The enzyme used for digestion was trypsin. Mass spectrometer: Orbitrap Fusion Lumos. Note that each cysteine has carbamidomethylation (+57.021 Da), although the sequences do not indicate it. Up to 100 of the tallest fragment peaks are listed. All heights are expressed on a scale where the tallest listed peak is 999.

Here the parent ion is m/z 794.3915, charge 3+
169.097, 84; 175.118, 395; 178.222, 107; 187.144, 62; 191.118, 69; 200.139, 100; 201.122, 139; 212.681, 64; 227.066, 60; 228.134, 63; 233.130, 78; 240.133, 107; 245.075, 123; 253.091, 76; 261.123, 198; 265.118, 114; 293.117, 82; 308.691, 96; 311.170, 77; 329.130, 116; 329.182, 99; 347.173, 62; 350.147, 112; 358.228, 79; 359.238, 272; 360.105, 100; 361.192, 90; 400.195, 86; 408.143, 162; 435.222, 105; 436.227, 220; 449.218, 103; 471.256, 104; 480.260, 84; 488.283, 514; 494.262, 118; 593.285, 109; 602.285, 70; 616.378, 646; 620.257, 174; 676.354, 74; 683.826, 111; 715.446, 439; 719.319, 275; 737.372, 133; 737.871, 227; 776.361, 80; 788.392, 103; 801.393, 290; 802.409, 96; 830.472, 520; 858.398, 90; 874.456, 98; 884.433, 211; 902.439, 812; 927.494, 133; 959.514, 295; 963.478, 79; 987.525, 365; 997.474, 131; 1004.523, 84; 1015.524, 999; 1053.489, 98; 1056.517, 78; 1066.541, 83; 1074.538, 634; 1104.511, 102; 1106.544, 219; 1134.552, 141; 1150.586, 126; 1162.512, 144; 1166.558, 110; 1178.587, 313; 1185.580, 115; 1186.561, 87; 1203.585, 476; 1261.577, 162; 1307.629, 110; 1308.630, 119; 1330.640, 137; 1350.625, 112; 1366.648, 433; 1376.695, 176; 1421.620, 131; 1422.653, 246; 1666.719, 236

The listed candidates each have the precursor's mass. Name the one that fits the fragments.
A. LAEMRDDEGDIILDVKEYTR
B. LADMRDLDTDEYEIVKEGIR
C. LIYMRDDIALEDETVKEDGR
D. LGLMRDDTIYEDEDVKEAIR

D = LGLMRDDTIYEDEDVKEAIR. The b and y ion matches total 3 for A, 2 for B, 4 for C and 23 for D.

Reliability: secure, 99%
Ions assigned:
- y1, 175.12
- int(ED-18), 227.07
- int(ED), 245.08
- y5(2+), 308.69
- int(KEA-18), 311.17
- int(KEA), 329.18
- y6(2+), 358.23
- y3, 359.24
- int(DED), 360.11
- int(YED), 408.14
- y4-17, 471.26
- y8(2+), 480.26
- y4, 488.28
- y10-18(2+), 593.29
- y5, 616.38
- y11(2+), 683.83
- y6, 715.45
- b13(2+), 776.36
- precursor-18(3+), 788.39
- b7, 801.39
- y7, 830.47
- b8-18, 884.43
- b8, 902.44
- y8, 959.51
- a9, 987.53
- b9, 1015.52
- y9, 1074.54
- y19(2+), 1134.55
- a10, 1150.59
- b10, 1178.59
- y10-18, 1185.58
- y10-17, 1186.56
- y10, 1203.59
- b11, 1307.63
- b11 M+1, 1308.63
- y11, 1366.65
- b12, 1422.65
- b14, 1666.72